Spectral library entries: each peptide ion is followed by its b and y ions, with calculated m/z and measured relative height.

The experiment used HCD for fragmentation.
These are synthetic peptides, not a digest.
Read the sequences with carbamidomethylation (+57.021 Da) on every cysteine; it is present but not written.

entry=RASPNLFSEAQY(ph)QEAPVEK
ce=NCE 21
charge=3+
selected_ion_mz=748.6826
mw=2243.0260
#1 147.113; I=10 <y1>
#2 276.155; I=11 <y2>
#3 315.178; I=5 <b3>
#4 393.716; I=6 <b7^2>
#5 437.233; I=9 <b8^2>
#6 472.277; I=100 <y4>
#7 501.754; I=10 <b9^2>
#8 526.273; I=6 <b5>
#9 537.272; I=41 <b10^2>
#10 543.314; I=38 <y5>
#11 586.255; I=30 <y9^2>
#12 601.302; I=18 <b11^2>
#13 621.774; I=53 <y10^2>
#14 639.357; I=37 <b6>
#15 672.356; I=26 <y6>
#16 722.816; I=56 <b12^2>
#17 729.811; I=10 <y12^2>
#18 786.426; I=40 <b7>
#19 800.415; I=29 <y7>
#20 803.345; I=7 <y13^2>
#21 851.367; I=63 <b14^2>
#22 873.458; I=18 <b8>
#23 886.886; I=95 <b15^2>
#24 984.946; I=27 <b17^2>
#25 1002.500; I=38 <b9>
#26 1043.444; I=53 <y8>
#27 1073.537; I=24 <b10>
#28 1171.503; I=23 <y9>
#29 1242.540; I=8 <y10>

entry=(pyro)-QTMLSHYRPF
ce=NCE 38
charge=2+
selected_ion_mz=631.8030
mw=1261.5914
#1 213.087; I=3 <b2>
#2 263.139; I=44 <y2>
#3 344.127; I=25 <b3>
#4 360.185; I=44 <y5^2>
#5 403.701; I=20 <y6^2>
#6 419.240; I=27 <y3>
#7 460.243; I=4 <y7^2>
#8 500.737; I=6 <b8^2>
#9 525.763; I=3 <y8^2>
#10 549.263; I=1 <b9^2>
#11 582.303; I=79 <y4>
#12 681.302; I=5 <b6>
#13 719.362; I=53 <y5>
#14 806.394; I=100 <y6>
#15 844.366; I=2 <b7>
#16 919.478; I=25 <y7>
#17 1000.467; I=3 <b8>
#18 1050.519; I=4 <y8>

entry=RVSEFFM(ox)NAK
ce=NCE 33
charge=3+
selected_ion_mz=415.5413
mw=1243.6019
#1 147.113; I=34 <y1>
#2 218.150; I=11 <y2>
#3 256.177; I=11 <b2>
#4 313.652; I=2 <y5^2>
#5 332.193; I=16 <y3>
#6 343.209; I=25 <b3>
#7 387.186; I=4 <y6^2>
#8 472.251; I=100 <b4>
#9 479.228; I=32 <y4>
#10 619.320; I=23 <b5>
#11 626.297; I=23 <y5>
#12 766.388; I=4 <b6>

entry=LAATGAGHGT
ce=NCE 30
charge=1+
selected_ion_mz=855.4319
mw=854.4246
#1 185.128; I=6 <b2>
#2 256.166; I=4 <b3>
#3 314.146; I=100 <y3>
#4 371.167; I=70 <y4>
#5 414.235; I=7 <b5>
#6 442.204; I=31 <y5>
#7 485.272; I=7 <b6>
#8 499.226; I=59 <y6>
#9 542.293; I=14 <b7>
#10 600.274; I=53 <y7>
#11 671.311; I=39 <y8>
#12 679.352; I=95 <b8>
#13 736.374; I=54 <b9>
#14 742.348; I=14 <y9>

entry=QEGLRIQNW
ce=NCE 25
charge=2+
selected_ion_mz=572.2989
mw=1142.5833
#1 205.097; I=52 <y1>
#2 258.108; I=29 <b2>
#3 315.130; I=5 <b3>
#4 319.140; I=67 <y2>
#5 349.203; I=3 <b6^2>
#6 413.233; I=5 <b7^2>
#7 428.214; I=4 <b4>
#8 447.199; I=8 <y3>
#9 470.254; I=25 <b8^2>
#10 560.283; I=5 <y4>
#11 584.315; I=9 <b5>
#12 697.399; I=20 <b6>
#13 716.384; I=26 <y5>
#14 825.458; I=47 <b7>
#15 829.468; I=8 <y6>
#16 886.489; I=100 <y7>
#17 939.501; I=31 <b8>
#18 1015.532; I=20 <y8>

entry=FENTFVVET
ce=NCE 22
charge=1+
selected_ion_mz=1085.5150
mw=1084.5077
#1 277.118; I=2 <b2>
#2 391.161; I=8 <b3>
#3 447.245; I=6 <y4>
#4 492.209; I=14 <b4>
#5 639.277; I=42 <b5>
#6 695.361; I=3 <y6>
#7 738.346; I=100 <b6>
#8 809.404; I=12 <y7>
#9 837.414; I=63 <b7>
#10 938.447; I=5 <y8>
#11 966.457; I=47 <b8>

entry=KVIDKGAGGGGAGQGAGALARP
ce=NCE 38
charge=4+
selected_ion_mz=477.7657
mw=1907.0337
#1 116.071; I=7 <y1>
#2 228.171; I=8 <b2>
#3 228.650; I=7 <y4^2>
#4 272.172; I=6 <y2>
#5 341.255; I=10 <b3>
#6 343.209; I=48 <y3>
#7 356.865; I=2 <b13^3>
#8 399.551; I=1 <b14^3>
#9 418.558; I=4 <b15^3>
#10 420.738; I=1 <y9^2>
#11 442.253; I=2 <b10^2>
#12 456.293; I=62 <y4>
#13 470.764; I=15 <b11^2>
#14 506.283; I=20 <b12^2>
#15 527.330; I=22 <y5>
#16 534.793; I=22 <b13^2>
#17 584.352; I=100 <y6>
#18 598.823; I=4 <b14^2>
#19 627.333; I=10 <b15^2>
#20 641.398; I=2 <b6>
#21 655.389; I=11 <y7>
#22 712.410; I=26 <y8>
#23 769.457; I=4 <b8>
#24 784.400; I=3 <y19^2>
#25 826.478; I=3 <b9>
#26 840.469; I=1 <y9>
#27 940.521; I=4 <b11>
#28 1011.558; I=3 <b12>
#29 1068.580; I=3 <b13>

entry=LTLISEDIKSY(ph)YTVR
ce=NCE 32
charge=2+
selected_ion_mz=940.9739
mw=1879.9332
#1 175.119; I=22 <y1>
#2 215.139; I=31 <b2>
#3 274.187; I=7 <y2>
#4 328.223; I=32 <b3>
#5 375.235; I=6 <y3>
#6 441.307; I=12 <b4>
#7 498.731; I=7 <y7^2>
#8 528.339; I=7 <b5>
#9 538.298; I=10 <y4>
#10 555.273; I=12 <y8^2>
#11 612.787; I=6 <y9^2>
#12 677.308; I=9 <y10^2>
#13 720.824; I=69 <y11^2>
#14 772.409; I=20 <b7>
#15 777.366; I=52 <y12^2>
#16 781.328; I=15 <y5>
#17 833.908; I=47 <y13^2>
#18 868.360; I=78 <y6>
#19 884.432; I=32 <y14^2>
#20 885.493; I=4 <b8>
#21 996.455; I=77 <y7>
#22 1100.620; I=3 <b10>
#23 1109.539; I=53 <y8>
#24 1224.566; I=45 <y9>
#25 1343.649; I=6 <b11>
#26 1353.609; I=18 <y10>
#27 1440.641; I=100 <y11>
#28 1506.713; I=3 <b12>
#29 1553.725; I=15 <y12>
#30 1666.809; I=4 <y13>